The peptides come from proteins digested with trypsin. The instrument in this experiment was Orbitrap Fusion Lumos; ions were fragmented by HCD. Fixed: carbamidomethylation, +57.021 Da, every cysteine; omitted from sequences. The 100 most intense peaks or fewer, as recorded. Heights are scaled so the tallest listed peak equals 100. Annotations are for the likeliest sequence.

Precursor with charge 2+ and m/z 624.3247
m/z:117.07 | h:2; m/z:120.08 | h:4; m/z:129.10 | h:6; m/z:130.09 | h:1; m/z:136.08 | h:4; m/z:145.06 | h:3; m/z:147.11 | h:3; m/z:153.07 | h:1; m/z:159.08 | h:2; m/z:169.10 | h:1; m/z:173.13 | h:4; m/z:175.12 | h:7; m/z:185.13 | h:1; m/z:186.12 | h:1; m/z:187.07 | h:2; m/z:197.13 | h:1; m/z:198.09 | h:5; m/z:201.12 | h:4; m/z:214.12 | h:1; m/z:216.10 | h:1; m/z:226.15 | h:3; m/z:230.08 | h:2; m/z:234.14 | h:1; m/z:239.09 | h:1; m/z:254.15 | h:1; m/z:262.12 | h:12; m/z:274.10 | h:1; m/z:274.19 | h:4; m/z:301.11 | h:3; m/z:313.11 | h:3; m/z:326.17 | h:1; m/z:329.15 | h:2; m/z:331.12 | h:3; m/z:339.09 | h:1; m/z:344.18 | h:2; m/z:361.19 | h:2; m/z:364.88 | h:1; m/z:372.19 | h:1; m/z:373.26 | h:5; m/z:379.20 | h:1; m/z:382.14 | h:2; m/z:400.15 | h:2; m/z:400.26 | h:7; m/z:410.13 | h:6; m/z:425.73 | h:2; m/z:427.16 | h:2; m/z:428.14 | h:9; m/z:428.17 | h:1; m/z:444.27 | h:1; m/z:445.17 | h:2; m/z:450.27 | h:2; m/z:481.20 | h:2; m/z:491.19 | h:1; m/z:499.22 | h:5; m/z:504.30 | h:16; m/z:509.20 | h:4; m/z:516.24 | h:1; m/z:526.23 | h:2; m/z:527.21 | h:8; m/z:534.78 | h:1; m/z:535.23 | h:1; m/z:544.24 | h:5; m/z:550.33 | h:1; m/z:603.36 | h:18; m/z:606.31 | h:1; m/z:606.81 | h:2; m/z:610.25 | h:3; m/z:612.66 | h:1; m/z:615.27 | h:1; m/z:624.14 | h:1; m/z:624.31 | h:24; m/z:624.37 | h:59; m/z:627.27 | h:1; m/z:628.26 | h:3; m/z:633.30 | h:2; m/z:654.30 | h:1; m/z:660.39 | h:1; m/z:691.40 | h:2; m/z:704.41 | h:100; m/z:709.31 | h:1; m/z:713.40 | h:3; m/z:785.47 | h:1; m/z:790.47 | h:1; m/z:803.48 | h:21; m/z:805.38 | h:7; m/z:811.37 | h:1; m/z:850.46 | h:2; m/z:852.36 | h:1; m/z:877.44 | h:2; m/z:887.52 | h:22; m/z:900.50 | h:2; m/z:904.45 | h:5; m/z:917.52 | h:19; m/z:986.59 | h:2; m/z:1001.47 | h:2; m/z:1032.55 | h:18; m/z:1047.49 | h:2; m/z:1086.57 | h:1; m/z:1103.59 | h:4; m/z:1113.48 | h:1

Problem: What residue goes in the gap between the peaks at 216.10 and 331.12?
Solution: gap=115.02; residue=aspartate (D); residue mass=115.03

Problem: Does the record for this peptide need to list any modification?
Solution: No reportable modification.

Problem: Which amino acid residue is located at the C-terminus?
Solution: Arginine, symbol R.

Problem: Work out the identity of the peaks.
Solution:
ion	m/z
a2	117.07
b2	145.06
int SA	159.08
int VT-CO	173.13
y1	175.12
int NV-CO	186.12
int AD	187.07
b3-H2O	198.09
int VT	201.12
int NV	214.12
b3	216.10
int DN	230.08
int SAD	274.10
y2	274.19
int ADN	301.11
b4-H2O	313.11
int DNV	329.15
b4	331.12
y3	373.26
b5-H2O	427.16
b5-NH3	428.14
b5	445.17
y4	504.30
a6	516.24
b6-H2O	526.23
b6-NH3	527.21
b6	544.24
y5	603.36
b7-H2O	627.27
b7-NH3	628.26
y6	704.41
y7-H2O	785.47
y7	803.48
y8-NH3	900.50
y8	917.52
y9	1032.55
y10-NH3	1086.57
y10	1103.59

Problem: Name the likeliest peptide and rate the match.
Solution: GSADNVTVMVVR, 99%

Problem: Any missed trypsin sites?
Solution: None were missed.

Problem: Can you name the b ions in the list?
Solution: b2, b3, b4, b5 and b6.

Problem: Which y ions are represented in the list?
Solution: y1, y2, y3, y4, y5, y6, y7, y8, y9 and y10.